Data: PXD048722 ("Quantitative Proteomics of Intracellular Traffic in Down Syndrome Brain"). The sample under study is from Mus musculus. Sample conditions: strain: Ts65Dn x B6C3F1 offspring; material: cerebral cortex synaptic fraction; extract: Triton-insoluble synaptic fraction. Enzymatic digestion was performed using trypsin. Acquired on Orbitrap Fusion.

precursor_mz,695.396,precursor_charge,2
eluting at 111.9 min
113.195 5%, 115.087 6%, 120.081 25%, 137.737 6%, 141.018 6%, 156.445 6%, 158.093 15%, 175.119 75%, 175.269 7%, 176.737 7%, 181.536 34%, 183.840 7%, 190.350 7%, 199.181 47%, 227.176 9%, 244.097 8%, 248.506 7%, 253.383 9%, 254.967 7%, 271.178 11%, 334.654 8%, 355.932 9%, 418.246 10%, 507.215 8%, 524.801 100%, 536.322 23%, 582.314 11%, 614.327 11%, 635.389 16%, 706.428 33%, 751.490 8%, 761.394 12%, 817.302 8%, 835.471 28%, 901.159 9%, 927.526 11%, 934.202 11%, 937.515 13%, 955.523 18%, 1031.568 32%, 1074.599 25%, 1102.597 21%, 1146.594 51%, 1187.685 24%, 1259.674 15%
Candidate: LIDGREAVTFLR - confident, 99%
PTMs: none | Explained intensity: 72% | Bonds covered: 9 of 11 | From protein: Dihydrolipoyllysine-residue succinyltransferase component of 2-oxoglutarate dehydrogenase complex, mitochondrial (Dlst, Q9D2G2) | Stretches of unproven order: G4-R5
What each peak is:
120.08  imm. F
158.09  y1-NH3
175.12  y1
199.18  a2
227.18  b2
271.18  y2-NH3
418.25  y3-NH3
524.80  y9++
536.32  y4
582.31  y10++
635.39  y5
706.43  y6
835.47  y7
927.53  a9
937.52  b9-H2O
955.52  b9
1031.57  y9-NH3
1074.60  a10
1102.60  b10
1146.59  y10-NH3
1259.67  y11-NH3